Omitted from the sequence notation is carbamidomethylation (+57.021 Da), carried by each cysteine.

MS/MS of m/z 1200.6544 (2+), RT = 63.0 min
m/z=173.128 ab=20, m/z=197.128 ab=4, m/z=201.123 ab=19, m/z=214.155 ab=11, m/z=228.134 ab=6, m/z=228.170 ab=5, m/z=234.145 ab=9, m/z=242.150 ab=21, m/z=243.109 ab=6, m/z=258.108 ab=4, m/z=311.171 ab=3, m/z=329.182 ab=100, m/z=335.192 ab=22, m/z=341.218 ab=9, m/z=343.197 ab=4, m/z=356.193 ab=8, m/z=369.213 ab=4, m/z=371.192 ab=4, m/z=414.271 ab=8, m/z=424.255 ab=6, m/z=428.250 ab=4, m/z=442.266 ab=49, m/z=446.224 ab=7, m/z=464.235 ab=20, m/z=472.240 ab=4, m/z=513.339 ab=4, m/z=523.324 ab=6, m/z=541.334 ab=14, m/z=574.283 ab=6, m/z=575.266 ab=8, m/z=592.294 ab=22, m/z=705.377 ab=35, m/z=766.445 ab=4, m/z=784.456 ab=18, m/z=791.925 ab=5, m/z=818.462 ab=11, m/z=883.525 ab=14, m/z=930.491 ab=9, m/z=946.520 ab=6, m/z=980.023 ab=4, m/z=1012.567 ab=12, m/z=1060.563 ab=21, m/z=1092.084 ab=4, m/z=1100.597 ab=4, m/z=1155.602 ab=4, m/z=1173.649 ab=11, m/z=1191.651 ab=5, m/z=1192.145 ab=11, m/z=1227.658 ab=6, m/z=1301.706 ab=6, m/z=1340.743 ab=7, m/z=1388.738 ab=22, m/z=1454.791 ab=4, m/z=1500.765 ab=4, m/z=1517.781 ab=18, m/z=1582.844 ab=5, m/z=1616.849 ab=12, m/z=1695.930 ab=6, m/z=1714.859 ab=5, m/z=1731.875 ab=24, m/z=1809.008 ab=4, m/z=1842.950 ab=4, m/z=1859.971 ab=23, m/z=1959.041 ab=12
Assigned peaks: {"y2 +SK": 234.145, "y3 +T": 335.192, "y4 +E": 464.235, "y5 +Q": 592.294, "y6 +L": 705.377, "y7 +I": 818.462, "y8 +Q": 946.520, "y9 +N": 1060.563, "y10 +I": 1173.649, "y11 +Q": 1301.706, "y12 +S": 1388.738, "y13 +E": 1517.781, "y14 +V": 1616.849, "y15 +D": 1731.875, "y16 +K": 1859.971, "y16²⁺": 930.491, "y17 +V": 1959.041, "y17²⁺": 980.023, "y19²⁺ +QI": 1100.597, "b2 +TV": 201.123, "b3 +Q": 329.182, "b4 +I": 442.266, "b5 +V": 541.334, "b7 +KD": 784.456, "b8 +V": 883.525, "b9 +E": 1012.567, "b11 +SQ": 1227.658, "b12 +I": 1340.743, "b13 +N": 1454.791, "b14 +Q": 1582.844, "b14²⁺": 791.925, "b15 +I": 1695.930, "b16 +L": 1809.008, "y4-H2O": 446.224, "y5-H2O": 574.283, "y5-NH3": 575.266, "y13-NH3": 1500.765, "y15-NH3": 1714.859, "y16-NH3": 1842.950, "y19-NH3²⁺": 1092.084, "b3-H2O": 311.171, "b4-H2O": 424.255, "b5-H2O": 523.324, "b7-H2O": 766.445, "a2": 173.128, "a4": 414.271, "a5": 513.339, "p-H2O²⁺": 1191.651, "p-NH3²⁺": 1192.145, "internal QI-CO": 214.155, "internal VQ": 228.134, "internal VK": 228.170, "internal QI": 242.150, "internal NQ": 243.109, "internal QE": 258.108, "internal VQI": 341.218, "internal VKD": 343.197, "internal QIN": 356.193, "internal LQE": 371.192, "internal KDVE": 472.240}
Best match: TVQIVKDVESQINQILQETSK
Probability correct: 99%
Explained intensity: 98%; Cleavages seen: 18 of 20; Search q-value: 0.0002; From protein: Extracellular solute-binding protein family 1 (Cthe_1020, A3DE73); Measured neutral mass: 2399.294 Da; Residues the ladder does not order: T1-V2, S20-K21

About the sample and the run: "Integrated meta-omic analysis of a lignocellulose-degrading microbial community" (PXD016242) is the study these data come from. The sample: organism: SEM1b microbial consortium (Ruminiclostridium thermocellum, Coprothermobacter proteolyticus, Methanothermobacter thermautotrophicus and others); material: cells from culture; medium: spruce cellulose medium; time: 23 h. Cleavage enzyme: trypsin. Instrument: Q Exactive, HCD.